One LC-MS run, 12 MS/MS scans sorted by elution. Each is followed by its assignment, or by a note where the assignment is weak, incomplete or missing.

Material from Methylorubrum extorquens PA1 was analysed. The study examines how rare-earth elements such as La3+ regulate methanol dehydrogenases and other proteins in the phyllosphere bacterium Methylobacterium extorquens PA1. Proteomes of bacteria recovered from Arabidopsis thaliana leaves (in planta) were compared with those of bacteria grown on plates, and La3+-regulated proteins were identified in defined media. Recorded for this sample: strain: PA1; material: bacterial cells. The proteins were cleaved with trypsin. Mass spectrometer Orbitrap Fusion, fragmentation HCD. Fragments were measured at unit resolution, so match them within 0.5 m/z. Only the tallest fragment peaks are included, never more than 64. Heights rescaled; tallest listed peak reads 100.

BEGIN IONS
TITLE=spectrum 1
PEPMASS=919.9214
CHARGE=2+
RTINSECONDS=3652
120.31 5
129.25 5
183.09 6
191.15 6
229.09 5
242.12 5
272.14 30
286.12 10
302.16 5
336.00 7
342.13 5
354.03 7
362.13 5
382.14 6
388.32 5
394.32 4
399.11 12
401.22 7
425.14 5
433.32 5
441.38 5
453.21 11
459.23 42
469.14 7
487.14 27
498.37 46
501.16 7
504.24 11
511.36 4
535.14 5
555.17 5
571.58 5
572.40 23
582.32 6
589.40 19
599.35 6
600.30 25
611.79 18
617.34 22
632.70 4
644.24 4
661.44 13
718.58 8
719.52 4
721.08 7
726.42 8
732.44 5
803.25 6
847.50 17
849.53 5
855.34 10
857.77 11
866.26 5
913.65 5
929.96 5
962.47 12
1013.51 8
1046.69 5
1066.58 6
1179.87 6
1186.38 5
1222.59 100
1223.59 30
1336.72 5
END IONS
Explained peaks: Imm-F 120.31 | a(2) 191.15 | y(2) 272.14 | a(5) 362.13 | y(3) 401.22 | b(6)-NH3 487.14 | y(4) 498.37 | b(6) 504.24 | a(7) 589.40 | b(7)-H2O 599.35 | b(7)-NH3 600.30 | y(10)²⁺ 611.79 | b(7) 617.34 | y(5) 661.44 | y(6) 718.58 | y(6) M+1 719.52 | y(7) 847.50 | a(9) 849.53 | y(8) 962.47 | y(10) 1222.59 | y(10) M+1 1223.59
ID: AFGGGNLPYDEGYPEPR
Confidence: 99%

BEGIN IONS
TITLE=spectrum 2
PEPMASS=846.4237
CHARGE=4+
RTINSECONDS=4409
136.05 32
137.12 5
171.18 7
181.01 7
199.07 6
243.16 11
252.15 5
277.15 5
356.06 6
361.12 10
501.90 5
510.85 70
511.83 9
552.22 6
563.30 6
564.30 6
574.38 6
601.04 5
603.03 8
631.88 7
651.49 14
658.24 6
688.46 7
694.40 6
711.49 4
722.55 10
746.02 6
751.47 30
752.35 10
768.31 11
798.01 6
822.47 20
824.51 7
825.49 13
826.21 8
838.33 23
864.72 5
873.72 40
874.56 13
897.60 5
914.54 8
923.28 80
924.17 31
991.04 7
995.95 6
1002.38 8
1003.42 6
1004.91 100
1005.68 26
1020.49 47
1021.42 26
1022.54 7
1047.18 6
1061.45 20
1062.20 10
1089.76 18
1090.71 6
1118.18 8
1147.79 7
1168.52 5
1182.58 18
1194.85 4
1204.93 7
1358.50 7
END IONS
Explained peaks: Imm-Y 136.05 | b(2)-H2O 171.18 | y(3) 361.12 | y(10)²⁺ 510.85 | b(5) 552.22 | y(5) 563.30 | y(13)²⁺ 631.88 | b(6) 651.49 | y(14)²⁺ 688.46 | y(6) 694.40 | b(7) 722.55 | y(7) 751.47 | y(7) M+1 752.35 | y(8) 822.47 | b(17)²⁺ 873.72 | b(18)²⁺ or y(9) 923.28 | y(10)-H2O or b(30)-H2O³⁺ 1002.38 | b(19)²⁺ 1004.91 | y(10) 1020.49 | y(10) M+1 1021.42 | y(21)²⁺ 1047.18 | b(20)²⁺ 1061.45 | b(21)²⁺ 1089.76 | b(22)²⁺ 1118.18 | b(23)²⁺ 1182.58
ID: STLLHVAGLLERPDGGEVYIGGQPTAGMSDGER
Confidence: 99%

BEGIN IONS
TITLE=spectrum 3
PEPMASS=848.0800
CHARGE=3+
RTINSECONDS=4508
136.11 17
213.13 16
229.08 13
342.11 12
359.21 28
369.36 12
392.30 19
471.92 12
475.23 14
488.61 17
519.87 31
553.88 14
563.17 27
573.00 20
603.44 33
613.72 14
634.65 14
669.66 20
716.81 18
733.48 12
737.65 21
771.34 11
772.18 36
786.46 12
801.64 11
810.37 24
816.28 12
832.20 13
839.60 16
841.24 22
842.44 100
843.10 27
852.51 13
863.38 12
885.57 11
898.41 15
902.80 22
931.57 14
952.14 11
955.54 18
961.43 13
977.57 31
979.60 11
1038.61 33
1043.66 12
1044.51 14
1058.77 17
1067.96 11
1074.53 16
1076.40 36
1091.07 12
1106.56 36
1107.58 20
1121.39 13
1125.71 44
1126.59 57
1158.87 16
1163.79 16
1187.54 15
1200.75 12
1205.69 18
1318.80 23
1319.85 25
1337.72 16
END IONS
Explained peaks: Imm-Y 136.11 | b(2) 229.08 | y(6)²⁺ 369.36 | b(3) 392.30 | y(9)²⁺ 519.87 | b(9)²⁺ 553.88 | b(10)²⁺ 603.44 | y(12)²⁺ 669.66 | y(20)³⁺ 772.18 | y(15)-H2O²⁺ 832.20 | y(15)²⁺ 841.24 | prec-H2O³⁺ 842.44 | y(7) 852.51 | b(8) 977.57 | y(9) 1038.61 | y(19)²⁺ 1076.40 | b(9) 1106.56 | y(10) 1125.71 | b(10) 1205.69 | b(11) 1318.80 | y(12) 1337.72
ID: DLYNKDLDEVLVSGEDAYREAK
Confidence: 99%

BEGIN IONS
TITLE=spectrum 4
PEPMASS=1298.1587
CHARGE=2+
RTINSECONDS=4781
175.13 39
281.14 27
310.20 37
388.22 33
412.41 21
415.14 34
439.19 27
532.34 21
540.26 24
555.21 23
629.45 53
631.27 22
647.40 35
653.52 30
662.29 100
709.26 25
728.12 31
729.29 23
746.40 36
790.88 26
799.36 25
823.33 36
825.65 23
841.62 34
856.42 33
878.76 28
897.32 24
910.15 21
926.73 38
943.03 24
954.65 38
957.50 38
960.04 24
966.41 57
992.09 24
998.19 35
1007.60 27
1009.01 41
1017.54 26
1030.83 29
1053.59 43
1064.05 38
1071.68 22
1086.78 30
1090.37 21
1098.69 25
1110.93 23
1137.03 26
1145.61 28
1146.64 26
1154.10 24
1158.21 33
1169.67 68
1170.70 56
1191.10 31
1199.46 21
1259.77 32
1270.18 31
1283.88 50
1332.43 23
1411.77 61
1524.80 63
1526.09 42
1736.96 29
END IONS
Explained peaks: y(1) 175.13 | b(5) 532.34 | b(6) 647.40 | y(6) 662.29 | b(7) 746.40 | y(7) 799.36 | y(8) 856.42 | b(9)-H2O 954.65 | b(10)-H2O 1053.59 | b(10) 1071.68 | y(11) 1169.67 | y(11) M+1 1170.70 | y(12) 1283.88 | y(14) 1411.77 | y(15) 1524.80 | y(17) 1736.96
ID: SVEESDVILVIGANPTDGHPVFGSR
Confidence: 98%

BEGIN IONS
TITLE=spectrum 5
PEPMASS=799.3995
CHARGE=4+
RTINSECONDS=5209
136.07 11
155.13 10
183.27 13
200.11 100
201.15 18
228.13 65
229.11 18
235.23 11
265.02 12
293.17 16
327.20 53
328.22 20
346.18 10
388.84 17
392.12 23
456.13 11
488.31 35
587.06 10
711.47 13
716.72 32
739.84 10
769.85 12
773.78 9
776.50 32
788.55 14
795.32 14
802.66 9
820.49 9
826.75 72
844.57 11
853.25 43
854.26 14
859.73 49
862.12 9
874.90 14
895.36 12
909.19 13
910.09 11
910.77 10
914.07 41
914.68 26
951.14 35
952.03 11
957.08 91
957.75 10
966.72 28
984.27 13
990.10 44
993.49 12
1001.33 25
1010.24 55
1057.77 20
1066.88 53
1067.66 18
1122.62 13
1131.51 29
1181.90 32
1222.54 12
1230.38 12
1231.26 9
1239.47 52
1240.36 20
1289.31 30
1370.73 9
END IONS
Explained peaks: Imm-Y 136.07 | a(2) 200.11 | b(2) 228.13 | b(3) 327.20 | y(7)²⁺ 388.84 | b(4) 456.13 | y(9)²⁺ 488.31 | y(20)³⁺ 711.47 | y(13)²⁺ 716.72 | y(14)²⁺ 773.78 | y(7) 776.50 | y(15)²⁺ 802.66 | y(23)³⁺ 826.75 | y(16)²⁺ 853.25 | y(24)³⁺ 859.73 | y(25)³⁺ 914.07 | y(26)³⁺ 957.08 | y(18)²⁺ 966.72 | y(27)³⁺ 990.10 | y(19)²⁺ 1010.24 | y(20)-H2O²⁺ 1057.77 | y(20)²⁺ 1066.88 | y(21)²⁺ 1131.51 | y(22)²⁺ 1181.90 | y(23)²⁺ 1239.47
ID: NLVEYVDTELSNLTGDGRQDAKPTAGFQR
Confidence: 99%

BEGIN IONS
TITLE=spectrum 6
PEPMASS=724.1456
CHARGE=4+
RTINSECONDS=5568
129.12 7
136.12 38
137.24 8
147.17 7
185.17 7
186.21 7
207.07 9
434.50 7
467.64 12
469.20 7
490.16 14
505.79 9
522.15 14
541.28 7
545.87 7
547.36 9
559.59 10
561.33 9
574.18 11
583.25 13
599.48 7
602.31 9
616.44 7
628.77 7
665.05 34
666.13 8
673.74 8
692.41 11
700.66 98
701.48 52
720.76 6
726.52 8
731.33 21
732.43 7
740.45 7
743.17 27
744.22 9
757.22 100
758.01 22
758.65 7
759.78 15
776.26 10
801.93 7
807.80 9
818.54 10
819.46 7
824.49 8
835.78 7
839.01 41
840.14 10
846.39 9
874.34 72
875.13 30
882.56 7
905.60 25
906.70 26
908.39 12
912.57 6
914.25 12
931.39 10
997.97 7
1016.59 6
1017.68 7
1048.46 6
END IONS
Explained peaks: Imm-Y 136.12 | y(1) 147.17 | b(13)³⁺ 467.64 | y(4) 490.16 | b(9)²⁺ 522.15 | b(15)³⁺ 559.59 | y(5) 561.33 | b(16)³⁺ 583.25 | b(12)²⁺ 665.05 | b(13)²⁺ 700.66 | y(7) 731.33 | y(7) M+1 732.43 | b(14)²⁺ 757.22 | y(8) 818.54 | b(16)²⁺ 874.34 | y(9) 905.60 | y(10)-H2O 1016.59
ID: RLPAALHPWATNALYALESSGLATLEK
Confidence: 99%

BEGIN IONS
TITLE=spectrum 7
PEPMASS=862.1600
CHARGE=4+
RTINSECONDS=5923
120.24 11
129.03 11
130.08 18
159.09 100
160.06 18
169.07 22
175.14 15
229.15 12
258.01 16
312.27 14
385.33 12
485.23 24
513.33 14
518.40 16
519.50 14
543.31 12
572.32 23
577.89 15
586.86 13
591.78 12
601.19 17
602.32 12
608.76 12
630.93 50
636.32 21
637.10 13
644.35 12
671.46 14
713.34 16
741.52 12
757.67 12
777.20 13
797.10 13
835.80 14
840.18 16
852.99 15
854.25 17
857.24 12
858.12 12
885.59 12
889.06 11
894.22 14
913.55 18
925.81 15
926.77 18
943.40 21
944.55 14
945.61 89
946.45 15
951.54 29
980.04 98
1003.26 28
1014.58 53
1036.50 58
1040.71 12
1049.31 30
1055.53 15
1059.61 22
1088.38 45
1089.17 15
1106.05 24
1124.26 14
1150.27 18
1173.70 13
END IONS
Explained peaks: Imm-F 120.24 | Imm-W 159.09 | y(1) 175.14 | y(2) 312.27 | y(4) 572.32 | y(10)²⁺ 586.86 | y(17)³⁺ 630.93 | b(12)²⁺ 636.32 | y(5) 671.46 | y(8)-NH3 913.55 | b(9) 943.40 | b(9) M+1 944.55 | y(17)²⁺ 945.61 | y(18)²⁺ 1003.26 | b(10) 1014.58 | y(9) or y(19)²⁺ 1059.61 | y(20)²⁺ 1088.38
ID: TALDRGDVDAWAGLDPMM[Oxidation]AAAEIESGDVLFHR
Confidence: 50%
Could also be: TALDRGDVDAWAGLDPM[Oxidation]MAAAEIESGDVLFHR (40%)
Same sequence; the site is what is uncertain.

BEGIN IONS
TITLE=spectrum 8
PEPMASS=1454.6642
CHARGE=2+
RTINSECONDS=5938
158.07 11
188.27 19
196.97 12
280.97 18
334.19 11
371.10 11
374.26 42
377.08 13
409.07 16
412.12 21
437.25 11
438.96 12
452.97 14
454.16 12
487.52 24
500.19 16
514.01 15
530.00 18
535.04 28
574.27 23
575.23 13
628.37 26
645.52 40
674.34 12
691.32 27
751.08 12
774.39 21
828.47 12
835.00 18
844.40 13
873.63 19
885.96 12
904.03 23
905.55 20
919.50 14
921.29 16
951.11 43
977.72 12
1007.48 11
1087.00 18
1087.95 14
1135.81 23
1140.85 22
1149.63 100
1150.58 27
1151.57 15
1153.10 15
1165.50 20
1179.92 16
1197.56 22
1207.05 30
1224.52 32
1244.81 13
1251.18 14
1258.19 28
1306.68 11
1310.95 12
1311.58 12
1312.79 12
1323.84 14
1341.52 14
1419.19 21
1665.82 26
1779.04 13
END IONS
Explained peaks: y(1)-NH3 158.07 | b(4)-NH3 371.10 | y(3) 374.26 | y(4) 487.52 | y(5) 574.27 | y(6)-NH3 628.37 | y(6) 645.52 | b(7)-NH3 674.34 | b(7) 691.32 | y(7) 774.39 | y(8) 905.55 | y(10) 1149.63 | y(10) M+1 1150.58 | b(12) 1244.81 | b(13)-H2O 1341.52
ID: TGTQSTDPDEVLDGDLDPFMEASLAQR
Confidence: 90%

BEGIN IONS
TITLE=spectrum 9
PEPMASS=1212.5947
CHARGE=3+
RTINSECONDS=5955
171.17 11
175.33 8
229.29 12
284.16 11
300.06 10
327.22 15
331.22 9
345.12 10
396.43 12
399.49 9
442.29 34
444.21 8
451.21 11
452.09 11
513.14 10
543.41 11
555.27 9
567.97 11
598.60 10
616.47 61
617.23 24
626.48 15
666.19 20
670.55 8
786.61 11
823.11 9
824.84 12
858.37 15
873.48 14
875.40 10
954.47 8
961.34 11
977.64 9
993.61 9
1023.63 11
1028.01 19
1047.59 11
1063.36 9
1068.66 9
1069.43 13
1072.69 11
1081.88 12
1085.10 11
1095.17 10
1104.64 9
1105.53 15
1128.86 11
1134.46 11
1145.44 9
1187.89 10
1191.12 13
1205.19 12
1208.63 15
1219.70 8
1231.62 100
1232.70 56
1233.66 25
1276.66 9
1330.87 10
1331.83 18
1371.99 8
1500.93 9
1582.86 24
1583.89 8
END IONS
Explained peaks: y(1) 175.33 | b(4)-H2O 327.22 | b(4) 345.12 | b(5) 444.21 | y(3) 451.21 | b(6) 543.41 | y(10)²⁺ 567.97 | y(11)²⁺ 616.47 | b(13)²⁺ 670.55 | y(6) 786.61 | y(7) 873.48 | b(17)²⁺ 875.40 | b(19)²⁺ 954.47 | y(20)²⁺ 1028.01 | b(21)²⁺ 1068.66 | b(22)-H2O²⁺ 1095.17 | b(11)-H2O 1105.53 | y(10) 1134.46 | y(11) 1231.62 | y(11) M+1 1232.70 | y(12) 1330.87 | y(14) 1500.93
ID: SGAEVVSVWHADTELPAGTDLAVVPGGFSYGDYLR
Confidence: 90%

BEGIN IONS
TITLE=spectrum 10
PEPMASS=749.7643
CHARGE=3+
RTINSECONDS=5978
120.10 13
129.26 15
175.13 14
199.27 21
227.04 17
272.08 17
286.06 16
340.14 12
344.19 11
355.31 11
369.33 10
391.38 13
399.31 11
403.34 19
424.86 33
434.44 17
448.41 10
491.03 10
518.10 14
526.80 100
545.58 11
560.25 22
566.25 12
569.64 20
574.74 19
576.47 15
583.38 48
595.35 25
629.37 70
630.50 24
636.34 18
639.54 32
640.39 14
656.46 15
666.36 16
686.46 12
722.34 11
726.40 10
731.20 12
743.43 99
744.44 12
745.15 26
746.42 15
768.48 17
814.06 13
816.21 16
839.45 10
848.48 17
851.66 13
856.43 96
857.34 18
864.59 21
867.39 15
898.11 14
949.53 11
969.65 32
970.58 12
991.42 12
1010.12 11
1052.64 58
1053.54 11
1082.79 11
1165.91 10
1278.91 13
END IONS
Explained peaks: y(1) 175.13 | y(2) 272.08 | y(3) 403.34 | b(10)²⁺ 526.80 | b(11)²⁺ 583.38 | y(5) 629.37 | y(5) M+1 630.50 | b(6)-H2O 636.34 | y(6)-NH3 726.40 | y(6) 743.43 | y(6) M+1 744.44 | y(7)-NH3 839.45 | b(8)-H2O 848.48 | y(7) 856.43 | y(7) M+1 857.34 | y(8) 969.65 | y(8) M+1 970.58 | b(10) 1052.64 | b(10) M+1 1053.54 | y(9) 1082.79 | b(11) 1165.91 | b(12) 1278.91
ID: ESIKPVLVADLLILNPEMPR
Confidence: 90%

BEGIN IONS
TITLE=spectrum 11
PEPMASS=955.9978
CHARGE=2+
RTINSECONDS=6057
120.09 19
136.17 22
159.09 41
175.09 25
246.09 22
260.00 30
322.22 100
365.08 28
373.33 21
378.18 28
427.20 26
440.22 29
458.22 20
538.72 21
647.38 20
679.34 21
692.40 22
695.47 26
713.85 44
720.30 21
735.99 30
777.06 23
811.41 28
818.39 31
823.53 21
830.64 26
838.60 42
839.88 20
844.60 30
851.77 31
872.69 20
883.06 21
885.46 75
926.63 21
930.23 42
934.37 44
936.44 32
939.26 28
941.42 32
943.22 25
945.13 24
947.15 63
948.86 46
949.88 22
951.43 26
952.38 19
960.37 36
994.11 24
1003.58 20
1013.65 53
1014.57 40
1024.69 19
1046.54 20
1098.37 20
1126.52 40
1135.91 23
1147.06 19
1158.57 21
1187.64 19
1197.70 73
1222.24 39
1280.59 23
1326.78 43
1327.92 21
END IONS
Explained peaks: Imm-F 120.09 | Imm-Y 136.17 | y(1) 175.09 | b(3) 260.00 | y(2) 322.22 | y(5)-H2O 695.47 | y(13)²⁺ 777.06 | y(6)-NH3 811.41 | y(7) 885.46 | prec-H2O²⁺ 947.15 | y(8) 1013.65 | y(8) M+1 1014.57 | y(9) 1126.52 | y(10) 1197.70 | y(11) 1326.78 | y(11) M+1 1327.92
ID: DGSVLLEALKGDLYDFR
Confidence: 99%

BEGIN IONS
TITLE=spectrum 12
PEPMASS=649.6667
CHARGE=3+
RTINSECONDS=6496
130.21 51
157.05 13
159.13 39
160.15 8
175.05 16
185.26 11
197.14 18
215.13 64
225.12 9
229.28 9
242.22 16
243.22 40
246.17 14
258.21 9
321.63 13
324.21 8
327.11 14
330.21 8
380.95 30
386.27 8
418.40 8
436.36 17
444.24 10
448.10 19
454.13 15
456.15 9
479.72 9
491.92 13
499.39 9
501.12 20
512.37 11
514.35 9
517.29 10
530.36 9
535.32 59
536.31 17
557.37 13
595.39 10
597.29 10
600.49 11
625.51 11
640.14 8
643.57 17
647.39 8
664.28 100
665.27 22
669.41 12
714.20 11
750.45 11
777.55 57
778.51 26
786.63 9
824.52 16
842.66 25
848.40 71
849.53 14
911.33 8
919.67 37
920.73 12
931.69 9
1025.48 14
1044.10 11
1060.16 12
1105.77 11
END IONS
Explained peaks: Imm-W 159.13 | y(1) 175.05 | a(2) 215.13 | b(2)-H2O or y(4)²⁺ 225.12 | b(2) 243.22 | y(2) 246.17 | b(3)-H2O 324.21 | y(4) 448.10 | b(5)-H2O 512.37 | y(5)-H2O 517.29 | b(5) 530.36 | y(5) 535.32 | y(5) M+1 536.31 | y(6)-NH3 647.39 | y(6) 664.28 | y(6) M+1 665.27 | b(14)²⁺ 750.45 | y(7) 777.55 | y(7) M+1 778.51 | b(8)-H2O 824.52 | b(8) or b(16)-H2O²⁺ 842.66 | y(8) 848.40 | y(8) M+1 849.53 | y(9) 919.67 | y(9) M+1 920.73 | y(10) 1105.77
ID: EIVGMIQAWAALESMAAR
Confidence: 99%